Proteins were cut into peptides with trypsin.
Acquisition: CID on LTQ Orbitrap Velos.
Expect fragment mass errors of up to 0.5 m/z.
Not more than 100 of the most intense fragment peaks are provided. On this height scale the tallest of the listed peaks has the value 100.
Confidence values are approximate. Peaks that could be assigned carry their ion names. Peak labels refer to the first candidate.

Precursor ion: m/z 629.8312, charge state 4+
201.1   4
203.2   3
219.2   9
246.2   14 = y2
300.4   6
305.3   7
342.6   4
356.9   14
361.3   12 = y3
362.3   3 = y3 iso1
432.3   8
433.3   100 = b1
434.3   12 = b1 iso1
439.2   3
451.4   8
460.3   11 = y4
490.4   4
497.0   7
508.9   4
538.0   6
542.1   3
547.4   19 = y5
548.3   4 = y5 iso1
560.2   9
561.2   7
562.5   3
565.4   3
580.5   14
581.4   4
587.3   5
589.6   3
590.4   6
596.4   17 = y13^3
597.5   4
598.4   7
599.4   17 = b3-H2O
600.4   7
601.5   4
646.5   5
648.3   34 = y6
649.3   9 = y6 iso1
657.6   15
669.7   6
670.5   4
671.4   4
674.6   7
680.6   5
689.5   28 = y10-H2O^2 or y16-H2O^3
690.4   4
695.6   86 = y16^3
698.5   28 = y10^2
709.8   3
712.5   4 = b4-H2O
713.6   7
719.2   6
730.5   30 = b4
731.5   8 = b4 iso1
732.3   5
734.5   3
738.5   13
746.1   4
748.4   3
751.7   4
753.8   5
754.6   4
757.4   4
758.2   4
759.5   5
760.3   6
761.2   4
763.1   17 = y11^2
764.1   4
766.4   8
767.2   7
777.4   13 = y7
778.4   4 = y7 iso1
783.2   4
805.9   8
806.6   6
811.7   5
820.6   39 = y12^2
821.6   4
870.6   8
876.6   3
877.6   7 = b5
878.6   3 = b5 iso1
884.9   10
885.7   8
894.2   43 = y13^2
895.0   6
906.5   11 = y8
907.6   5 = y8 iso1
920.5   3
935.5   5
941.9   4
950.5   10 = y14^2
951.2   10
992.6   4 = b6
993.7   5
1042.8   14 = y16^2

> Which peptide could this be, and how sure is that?
1. [+304.2054]-QPSLFDEGK[+304.2054]EETSVDAR | 0.99